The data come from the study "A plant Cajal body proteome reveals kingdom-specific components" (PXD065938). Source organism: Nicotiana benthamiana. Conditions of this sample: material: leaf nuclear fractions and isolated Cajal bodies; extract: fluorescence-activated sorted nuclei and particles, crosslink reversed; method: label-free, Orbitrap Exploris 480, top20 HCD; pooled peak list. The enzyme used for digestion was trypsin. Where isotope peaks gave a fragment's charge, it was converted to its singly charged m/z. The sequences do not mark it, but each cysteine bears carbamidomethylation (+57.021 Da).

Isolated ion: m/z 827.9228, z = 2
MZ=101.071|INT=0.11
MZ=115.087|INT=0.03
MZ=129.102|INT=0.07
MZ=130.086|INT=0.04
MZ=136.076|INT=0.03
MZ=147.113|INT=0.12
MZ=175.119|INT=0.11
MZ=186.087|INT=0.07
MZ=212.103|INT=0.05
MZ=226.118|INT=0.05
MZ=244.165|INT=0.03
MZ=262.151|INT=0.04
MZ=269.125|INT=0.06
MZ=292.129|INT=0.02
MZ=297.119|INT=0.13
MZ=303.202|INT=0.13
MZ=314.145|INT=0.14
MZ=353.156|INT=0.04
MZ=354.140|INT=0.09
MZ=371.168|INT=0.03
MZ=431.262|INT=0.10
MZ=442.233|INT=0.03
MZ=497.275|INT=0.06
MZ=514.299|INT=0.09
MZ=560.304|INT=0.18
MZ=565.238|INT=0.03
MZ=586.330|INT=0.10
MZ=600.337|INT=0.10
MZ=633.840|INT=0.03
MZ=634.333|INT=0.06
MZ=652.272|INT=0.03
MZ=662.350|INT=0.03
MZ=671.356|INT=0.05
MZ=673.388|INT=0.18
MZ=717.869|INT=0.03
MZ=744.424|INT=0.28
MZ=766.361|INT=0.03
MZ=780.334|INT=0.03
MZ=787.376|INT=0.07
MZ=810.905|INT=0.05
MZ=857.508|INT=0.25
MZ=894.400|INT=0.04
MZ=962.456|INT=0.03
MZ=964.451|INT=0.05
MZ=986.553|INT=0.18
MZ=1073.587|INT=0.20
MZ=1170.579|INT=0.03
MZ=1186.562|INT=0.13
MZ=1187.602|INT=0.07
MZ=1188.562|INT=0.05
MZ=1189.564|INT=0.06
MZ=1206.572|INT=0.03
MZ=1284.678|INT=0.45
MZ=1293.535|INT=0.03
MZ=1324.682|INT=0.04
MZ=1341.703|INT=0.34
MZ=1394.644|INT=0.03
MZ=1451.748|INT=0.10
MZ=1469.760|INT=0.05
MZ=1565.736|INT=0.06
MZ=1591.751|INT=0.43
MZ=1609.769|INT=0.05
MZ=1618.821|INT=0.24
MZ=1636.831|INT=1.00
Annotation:
| m/z | ion |
|---|---|
| 147.113 | y1 +K |
| 303.202 | y3 +GV |
| 431.262 | y4 +Q |
| 560.304 | y5 +E |
| 673.388 | y6 +L |
| 744.424 | y7 +A |
| 857.508 | y8 +L |
| 986.553 | y9 +E |
| 1073.587 | y10 +S |
| 1284.678 | y12 +PN |
| 1341.703 | y13 +G |
| 671.356 | y13^2 |
| 1469.760 | y14 +Q |
| 186.087 | b2 +QG |
| 314.145 | b3 +Q |
| 371.168 | b4 +G |
| 129.102 | y1-H2O |
| 130.086 | y1-NH3 |
| 633.840 | y12-H2O^2 |
| 634.333 | y12-NH3^2 |
| 1324.682 | y13-NH3 |
| 662.350 | y13-H2O^2 |
| 1451.748 | y14-H2O |
| 297.119 | b3-NH3 |
| 353.156 | b4-H2O |
| 354.140 | b4-NH3 |
| 565.238 | b6-NH3 |
| 652.272 | b7-NH3 |
| 780.334 | b8-H2O |
| 894.400 | b9-NH3 |
| 964.451 | b10-H2O |
| 1206.572 | b12-H2O |
| 101.071 | a1 |
| 212.103 | PN internal |
| 269.125 | GPN internal |
| 442.233 | ALEQ internal |
Suggested sequence: QGQGPNSELALEQGVK (very high)
Calculated mass: 1653.8322 Da
Precursor error: -0.7 ppm
Cleavages seen: 12 of 15
Residues whose order the peaks leave open: Q1-G2, P5-N6, G14-V15